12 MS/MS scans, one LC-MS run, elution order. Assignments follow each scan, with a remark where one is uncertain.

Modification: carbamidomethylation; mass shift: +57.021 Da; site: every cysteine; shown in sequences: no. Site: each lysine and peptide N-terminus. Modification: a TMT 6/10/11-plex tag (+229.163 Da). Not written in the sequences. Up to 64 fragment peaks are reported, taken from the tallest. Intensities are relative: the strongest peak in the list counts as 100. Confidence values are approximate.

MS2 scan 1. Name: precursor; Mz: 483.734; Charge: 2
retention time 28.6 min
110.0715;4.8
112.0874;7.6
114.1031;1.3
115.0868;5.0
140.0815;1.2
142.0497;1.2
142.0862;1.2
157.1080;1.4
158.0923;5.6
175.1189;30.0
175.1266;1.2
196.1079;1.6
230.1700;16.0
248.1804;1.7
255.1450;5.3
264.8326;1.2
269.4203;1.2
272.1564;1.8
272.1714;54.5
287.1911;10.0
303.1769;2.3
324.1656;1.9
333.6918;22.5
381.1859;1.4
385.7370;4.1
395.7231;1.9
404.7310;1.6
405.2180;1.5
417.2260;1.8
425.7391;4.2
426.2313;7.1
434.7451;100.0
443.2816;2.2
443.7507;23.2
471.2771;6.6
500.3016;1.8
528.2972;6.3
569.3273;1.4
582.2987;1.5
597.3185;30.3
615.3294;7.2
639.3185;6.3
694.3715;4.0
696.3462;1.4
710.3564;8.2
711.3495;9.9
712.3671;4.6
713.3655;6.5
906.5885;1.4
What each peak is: parent-H3PO4++ = 434.7451; y2 = 272.1714; b5-H3PO4 = 597.3185; y1 = 175.1189; whole tag = 230.1700; b1 = 287.1911; imm R-NH3 = 112.0874; b3 = 471.2771; b4 = 528.2972; y1-NH3 = 158.0923; y2-NH3 = 255.1450; b6-H3PO4 = 694.3715; a3 = 443.2816; a4 = 500.3016; y6-H3PO4 = 582.2987; y1-H2O = 157.1080
Peptide matches: {"GPSGS(ph)PR": "likely, 75%"}

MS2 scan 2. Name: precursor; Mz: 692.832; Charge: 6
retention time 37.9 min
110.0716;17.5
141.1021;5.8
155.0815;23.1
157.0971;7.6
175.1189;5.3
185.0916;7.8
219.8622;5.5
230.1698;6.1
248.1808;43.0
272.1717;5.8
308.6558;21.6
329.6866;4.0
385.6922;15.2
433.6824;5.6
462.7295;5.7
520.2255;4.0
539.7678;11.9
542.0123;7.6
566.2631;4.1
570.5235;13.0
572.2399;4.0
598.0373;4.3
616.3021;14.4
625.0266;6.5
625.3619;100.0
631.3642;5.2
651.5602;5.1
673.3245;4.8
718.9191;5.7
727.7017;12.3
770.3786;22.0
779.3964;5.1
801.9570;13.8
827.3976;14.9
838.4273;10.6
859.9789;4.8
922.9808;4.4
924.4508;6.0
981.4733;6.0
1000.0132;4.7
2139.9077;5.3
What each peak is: no assignments
Peptide matches: none found

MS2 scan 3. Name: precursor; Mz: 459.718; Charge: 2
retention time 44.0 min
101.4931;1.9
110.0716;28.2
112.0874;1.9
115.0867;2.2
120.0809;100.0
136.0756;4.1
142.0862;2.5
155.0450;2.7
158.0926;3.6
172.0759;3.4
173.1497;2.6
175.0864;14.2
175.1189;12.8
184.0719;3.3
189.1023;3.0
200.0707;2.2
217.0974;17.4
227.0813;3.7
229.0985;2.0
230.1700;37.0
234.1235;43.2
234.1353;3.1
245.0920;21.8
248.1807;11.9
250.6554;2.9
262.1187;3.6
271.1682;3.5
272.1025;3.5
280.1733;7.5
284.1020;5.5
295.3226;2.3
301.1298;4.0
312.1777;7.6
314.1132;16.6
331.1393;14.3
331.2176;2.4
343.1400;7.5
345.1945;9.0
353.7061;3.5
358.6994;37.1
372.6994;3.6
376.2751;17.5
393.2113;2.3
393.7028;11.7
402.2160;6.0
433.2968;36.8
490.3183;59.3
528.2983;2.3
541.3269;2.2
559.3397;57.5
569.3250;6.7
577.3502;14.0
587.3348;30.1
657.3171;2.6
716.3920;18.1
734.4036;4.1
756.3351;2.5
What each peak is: no assignments
Peptide matches: not identified

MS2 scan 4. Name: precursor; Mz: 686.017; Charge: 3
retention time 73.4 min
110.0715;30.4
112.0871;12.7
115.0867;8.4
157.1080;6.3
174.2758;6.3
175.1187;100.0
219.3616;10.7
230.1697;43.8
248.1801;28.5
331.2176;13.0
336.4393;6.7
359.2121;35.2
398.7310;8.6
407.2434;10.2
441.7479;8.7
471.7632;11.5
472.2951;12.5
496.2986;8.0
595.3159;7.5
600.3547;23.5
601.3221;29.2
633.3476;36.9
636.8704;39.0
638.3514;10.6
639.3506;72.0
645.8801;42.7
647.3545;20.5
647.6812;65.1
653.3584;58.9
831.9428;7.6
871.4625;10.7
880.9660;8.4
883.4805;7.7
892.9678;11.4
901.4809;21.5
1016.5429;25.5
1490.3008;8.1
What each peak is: y1 = 175.1187; parent-H3PO4+++ = 653.3584; whole tag = 230.1697; b1 = 359.2121; b7 = 1016.5429; b3 = 600.3547; y2 = 331.2176; imm R-NH3 = 112.0871; b2 = 472.2951; y8-H3PO4++ = 471.7632; y7-H3PO4++ = 407.2434; y1-H2O = 157.1080
Peptide matches: {"EIQSITDES(ph)RGSIRR": "possible, 50%", "EIQSITDESRGS(ph)IRR": "possible, 45%"}

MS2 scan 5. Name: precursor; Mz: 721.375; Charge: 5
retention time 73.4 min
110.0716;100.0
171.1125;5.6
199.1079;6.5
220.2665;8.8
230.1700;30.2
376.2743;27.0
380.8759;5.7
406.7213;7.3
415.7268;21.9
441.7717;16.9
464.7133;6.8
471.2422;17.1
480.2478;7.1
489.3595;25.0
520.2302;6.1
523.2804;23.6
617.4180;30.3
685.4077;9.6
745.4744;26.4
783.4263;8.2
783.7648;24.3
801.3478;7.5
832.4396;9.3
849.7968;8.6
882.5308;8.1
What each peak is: imm H = 110.0716; y3 = 617.4180; whole tag = 230.1700; y1 = 376.2743; y4 = 745.4744; y2 = 489.3595; b3-H3PO4 = 523.2804; y5++ = 441.7717; internal PETK = 685.4077; y12++ = 832.4396; y16+++ = 783.4263; y5 = 882.5308; b5-H2O = 801.3478; b7-H3PO4++ = 480.2478; internal PT = 199.1079; b7-H2O++ = 520.2302; internal PT-CO = 171.1125
Peptide matches: {"SHS(ph)PTHTPTPETKPPTEDELHQQIK": "likely, 65%", "S(ph)HSPTHTPTPETKPPTEDELHQQIK": "unlikely, 15%"}

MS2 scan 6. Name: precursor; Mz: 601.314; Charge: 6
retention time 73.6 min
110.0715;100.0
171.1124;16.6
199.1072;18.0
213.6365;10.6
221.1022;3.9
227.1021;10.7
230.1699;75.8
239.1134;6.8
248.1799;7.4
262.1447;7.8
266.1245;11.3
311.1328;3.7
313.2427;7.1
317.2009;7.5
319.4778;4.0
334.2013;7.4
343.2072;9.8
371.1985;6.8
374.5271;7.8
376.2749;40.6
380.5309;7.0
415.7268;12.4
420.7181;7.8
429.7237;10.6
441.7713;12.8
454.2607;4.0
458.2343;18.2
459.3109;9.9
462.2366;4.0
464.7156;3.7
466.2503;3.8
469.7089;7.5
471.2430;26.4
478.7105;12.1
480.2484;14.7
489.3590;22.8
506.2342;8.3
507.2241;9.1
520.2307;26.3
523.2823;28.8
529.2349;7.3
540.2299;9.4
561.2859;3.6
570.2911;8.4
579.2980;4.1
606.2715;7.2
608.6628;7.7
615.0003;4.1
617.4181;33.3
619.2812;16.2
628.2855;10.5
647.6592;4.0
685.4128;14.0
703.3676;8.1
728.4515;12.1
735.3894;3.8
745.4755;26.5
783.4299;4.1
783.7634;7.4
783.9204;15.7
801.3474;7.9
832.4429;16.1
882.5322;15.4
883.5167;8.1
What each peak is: imm H = 110.0715; whole tag = 230.1699; y1 = 376.2749; y3 = 617.4181; b3-H3PO4 = 523.2823; y4 = 745.4755; b7-H2O++ = 520.2307; y2 = 489.3590; internal PT = 199.1072; internal PT-CO = 171.1124; b9-H2O++ = 619.2812; y12++ = 832.4429; y11++ = 783.9204; y5 = 882.5322; b7-H3PO4++ = 480.2484; y5++ = 441.7713; y4-NH3 = 728.4515; b6++ = 478.7105; internal HQ = 266.1245; internal PE = 227.1021; b6-H3PO4++ = 429.7237; b9++ = 628.2855; internal TK = 459.3109; internal PPTED = 540.2299; b5-H2O = 801.3474; b3-H3PO4++ = 262.1447; b1 = 317.2009; b6-H2O++ = 469.7089; y16+++ isotope = 783.7634; b7++ = 529.2349; internal TH = 239.1134; y16+++ = 783.4299; b9-H3PO4++ = 579.2980; b2 = 454.2607; b6+++ = 319.4778; internal TH-H2O = 221.1022; y10++ = 735.3894; b3++ = 311.1328
Peptide matches: {"SHS(ph)PTHTPTPETKPPTEDELHQQIK": "confident, 99%"}

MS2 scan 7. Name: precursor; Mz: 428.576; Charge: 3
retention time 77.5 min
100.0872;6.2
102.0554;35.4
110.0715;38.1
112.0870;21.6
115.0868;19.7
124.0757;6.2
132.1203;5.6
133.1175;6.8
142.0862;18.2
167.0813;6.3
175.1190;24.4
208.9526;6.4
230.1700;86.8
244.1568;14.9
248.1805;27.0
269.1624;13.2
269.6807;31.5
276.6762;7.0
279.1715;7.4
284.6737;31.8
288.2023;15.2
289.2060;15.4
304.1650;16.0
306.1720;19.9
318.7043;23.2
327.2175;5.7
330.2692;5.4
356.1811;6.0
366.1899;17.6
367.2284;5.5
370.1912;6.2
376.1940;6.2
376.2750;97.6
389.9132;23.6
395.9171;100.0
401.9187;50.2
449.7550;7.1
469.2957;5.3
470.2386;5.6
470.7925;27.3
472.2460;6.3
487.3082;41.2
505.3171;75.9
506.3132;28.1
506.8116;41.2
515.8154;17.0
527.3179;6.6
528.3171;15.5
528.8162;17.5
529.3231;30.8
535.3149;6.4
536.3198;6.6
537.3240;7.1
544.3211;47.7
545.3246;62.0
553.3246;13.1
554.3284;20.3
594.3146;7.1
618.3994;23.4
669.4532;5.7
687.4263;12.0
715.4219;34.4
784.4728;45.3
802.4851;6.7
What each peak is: no assignments
Peptide matches: no peptide assigned

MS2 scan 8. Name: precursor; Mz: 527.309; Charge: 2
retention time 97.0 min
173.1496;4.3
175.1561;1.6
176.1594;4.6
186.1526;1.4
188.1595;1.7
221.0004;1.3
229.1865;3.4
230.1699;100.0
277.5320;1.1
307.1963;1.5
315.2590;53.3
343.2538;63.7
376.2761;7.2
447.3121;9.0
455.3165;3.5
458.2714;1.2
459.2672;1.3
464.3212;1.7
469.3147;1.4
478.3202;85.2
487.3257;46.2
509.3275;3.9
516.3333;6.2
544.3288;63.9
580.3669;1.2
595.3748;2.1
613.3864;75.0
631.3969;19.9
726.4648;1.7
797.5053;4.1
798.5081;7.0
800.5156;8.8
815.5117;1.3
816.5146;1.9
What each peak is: no assignments
Peptide matches: unidentified

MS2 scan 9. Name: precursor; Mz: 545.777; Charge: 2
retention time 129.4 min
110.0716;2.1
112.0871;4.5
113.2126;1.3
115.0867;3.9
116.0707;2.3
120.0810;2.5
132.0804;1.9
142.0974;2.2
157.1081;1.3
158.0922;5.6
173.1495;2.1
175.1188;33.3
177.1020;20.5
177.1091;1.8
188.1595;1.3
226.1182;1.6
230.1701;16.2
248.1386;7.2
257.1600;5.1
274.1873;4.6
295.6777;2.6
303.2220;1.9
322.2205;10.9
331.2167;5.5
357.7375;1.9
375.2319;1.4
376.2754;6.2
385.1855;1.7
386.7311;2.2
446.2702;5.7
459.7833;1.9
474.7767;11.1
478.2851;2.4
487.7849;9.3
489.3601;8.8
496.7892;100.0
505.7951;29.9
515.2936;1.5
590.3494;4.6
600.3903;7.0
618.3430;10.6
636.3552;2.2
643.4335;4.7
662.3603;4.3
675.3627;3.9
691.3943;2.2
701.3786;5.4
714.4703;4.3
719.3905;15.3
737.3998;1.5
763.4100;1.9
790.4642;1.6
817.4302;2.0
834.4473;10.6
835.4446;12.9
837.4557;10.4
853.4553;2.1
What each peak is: parent-H3PO4++ = 496.7892; y1 = 175.1188; whole tag = 230.1701; b5-H3PO4 = 719.3905; b4-H3PO4 = 618.3430; y4 = 446.2702; y1-NH3 = 158.0922; b1 = 331.2167; y2-NH3 = 257.1600; y2 = 274.1873; imm R-NH3 = 112.0871; y6-H3PO4 = 662.3603; imm F = 120.0810; b2 = 478.2851; a1 = 303.2220; y5-H3PO4 = 515.2936; y3 = 375.2319; y1-H2O = 157.1081
Peptide matches: {"TFS(ph)ATVR": "probable, 90%"}

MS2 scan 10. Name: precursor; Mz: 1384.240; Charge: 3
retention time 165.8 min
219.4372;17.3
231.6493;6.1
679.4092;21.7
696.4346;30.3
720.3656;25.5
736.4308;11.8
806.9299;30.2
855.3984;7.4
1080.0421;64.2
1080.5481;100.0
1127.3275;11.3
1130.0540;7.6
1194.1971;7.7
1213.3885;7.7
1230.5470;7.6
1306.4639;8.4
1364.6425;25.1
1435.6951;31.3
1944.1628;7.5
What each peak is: no assignments
Peptide matches: unknown

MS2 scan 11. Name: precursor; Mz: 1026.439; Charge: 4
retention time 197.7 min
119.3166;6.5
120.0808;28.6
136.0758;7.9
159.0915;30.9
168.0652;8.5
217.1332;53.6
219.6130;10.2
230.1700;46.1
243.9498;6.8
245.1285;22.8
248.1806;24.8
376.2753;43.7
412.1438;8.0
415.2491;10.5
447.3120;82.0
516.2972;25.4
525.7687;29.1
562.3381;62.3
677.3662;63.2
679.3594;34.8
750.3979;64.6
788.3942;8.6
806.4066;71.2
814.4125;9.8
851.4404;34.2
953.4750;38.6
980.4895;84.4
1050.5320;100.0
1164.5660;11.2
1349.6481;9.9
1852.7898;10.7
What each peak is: no assignments
Peptide matches: not identified

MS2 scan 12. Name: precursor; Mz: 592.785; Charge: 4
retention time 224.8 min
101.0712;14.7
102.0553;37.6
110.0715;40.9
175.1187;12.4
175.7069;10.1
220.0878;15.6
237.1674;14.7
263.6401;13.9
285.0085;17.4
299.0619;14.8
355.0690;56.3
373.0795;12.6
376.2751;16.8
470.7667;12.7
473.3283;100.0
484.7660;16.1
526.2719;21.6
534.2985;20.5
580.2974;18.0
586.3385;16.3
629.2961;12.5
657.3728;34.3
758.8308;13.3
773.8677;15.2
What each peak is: no assignments
Peptide matches: not identified

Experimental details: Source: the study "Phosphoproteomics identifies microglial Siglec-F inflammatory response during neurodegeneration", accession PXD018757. Organism: Mus musculus. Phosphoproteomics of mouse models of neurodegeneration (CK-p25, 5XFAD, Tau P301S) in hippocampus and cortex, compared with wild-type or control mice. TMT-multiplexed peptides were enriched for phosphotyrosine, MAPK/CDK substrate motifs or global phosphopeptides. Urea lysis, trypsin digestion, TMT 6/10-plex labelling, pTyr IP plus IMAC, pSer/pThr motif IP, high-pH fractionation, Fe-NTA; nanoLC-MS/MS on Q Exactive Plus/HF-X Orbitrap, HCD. Experimental condition: method: TMT labelled, phosphopeptide enrichment, LC-MS/MS. Digest: trypsin. Fragmentation was carried out by HCD.